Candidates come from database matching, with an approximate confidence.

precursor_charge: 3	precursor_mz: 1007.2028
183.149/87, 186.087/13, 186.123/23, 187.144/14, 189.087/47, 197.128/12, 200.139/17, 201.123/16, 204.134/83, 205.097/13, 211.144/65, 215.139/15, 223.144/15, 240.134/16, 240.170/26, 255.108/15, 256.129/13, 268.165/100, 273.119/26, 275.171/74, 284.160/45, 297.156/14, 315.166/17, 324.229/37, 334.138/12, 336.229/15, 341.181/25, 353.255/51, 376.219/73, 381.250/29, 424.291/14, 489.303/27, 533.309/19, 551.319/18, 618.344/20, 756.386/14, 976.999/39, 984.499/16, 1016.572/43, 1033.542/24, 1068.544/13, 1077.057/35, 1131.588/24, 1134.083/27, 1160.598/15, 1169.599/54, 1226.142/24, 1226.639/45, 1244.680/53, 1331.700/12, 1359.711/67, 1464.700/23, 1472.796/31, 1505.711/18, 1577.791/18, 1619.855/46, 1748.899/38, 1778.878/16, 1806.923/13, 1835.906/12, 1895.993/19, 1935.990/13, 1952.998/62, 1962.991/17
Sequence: STIGPLLANSLGFEFIDLDREIELTAGK, 0.99
Chemical formula: C136H219N33O44; Error: -1.6 ppm; Explained intensity: 81%; Cleavages seen: 19 of 27; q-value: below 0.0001; Protein: Shikimate kinase (aroK, Q8KCL0); Residues: 18-45; Precursor neutral mass: 3018.587 Da
Fragment ions: int PL-CO = 183.15 | int AN = 186.09 | y(2)-H2O = 186.12 | int TI-CO = 187.14 | b(2) = 189.09 | int TI-H2O = 197.13 | int SL = 201.12 | y(2) = 204.13 | int GF = 205.10 | int PL = 211.14 | int TI = 215.14 | int ANS-H2O = 255.11 | int IGP = 268.17 | int ANS = 273.12 | y(3) = 275.17 | b(3)-H2O = 284.16 | int NSL-H2O = 297.16 | int NSL = 315.17 | int PLL = 324.23 | int GFE = 334.14 | b(4)-H2O = 341.18 | y(4) = 376.22 | int IGPL = 381.25 | y(5) = 489.30 | b(6)-H2O = 551.32 | y(6) = 618.34 | y(17)++ = 977.00 | y(9) = 1016.57 | y(18)++ = 1033.54 | y(19)-NH3++ = 1068.54 | y(19)++ = 1077.06 | y(10) = 1131.59 | y(20)++ = 1134.08 | y(21)-H2O++ = 1160.60 | y(21)++ = 1169.60 | y(22)++ = 1226.14 | y(22)++ isotope = 1226.64 | y(11) = 1244.68 | y(12) = 1359.71 | y(13) = 1472.80 | y(14) = 1619.86 | y(15) = 1748.90 | y(17) = 1953.00

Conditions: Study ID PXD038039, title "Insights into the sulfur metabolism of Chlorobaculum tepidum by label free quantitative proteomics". Taxonomy: Chlorobaculum tepidum TLS. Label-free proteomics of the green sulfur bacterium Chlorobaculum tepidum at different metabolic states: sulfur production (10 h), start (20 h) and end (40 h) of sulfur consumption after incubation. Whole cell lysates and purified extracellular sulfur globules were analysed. Sample details: material: whole cell lysate; time: 20 hours post incubation. Peptides were generated by digestion with trypsin. Fragmented using HCD.